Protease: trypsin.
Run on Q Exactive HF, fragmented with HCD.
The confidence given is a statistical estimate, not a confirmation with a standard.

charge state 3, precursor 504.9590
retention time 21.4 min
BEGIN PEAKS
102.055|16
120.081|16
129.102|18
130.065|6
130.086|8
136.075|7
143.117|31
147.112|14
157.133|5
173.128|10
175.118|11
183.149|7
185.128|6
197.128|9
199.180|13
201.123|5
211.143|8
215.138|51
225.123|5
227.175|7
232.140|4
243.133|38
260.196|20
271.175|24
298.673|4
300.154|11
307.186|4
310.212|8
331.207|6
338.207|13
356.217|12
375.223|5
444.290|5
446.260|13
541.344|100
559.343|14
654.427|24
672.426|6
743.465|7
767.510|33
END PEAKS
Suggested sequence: [Carbamidomethyl]-LKENVEALIADLK (0.65)
Observed mass: 1511.855 Da
Fragment matches:
147.112  y1
260.196  y2
375.223  y3
446.260  y4
559.343  y5
672.426  y6
743.465  y7
129.102  y1-H2O
130.086  y1-NH3
143.117  a1
157.133  int AL-CO
185.128  int AL
199.180  int LI-CO
227.175  int LI
300.154  int VEA
102.055  imm. E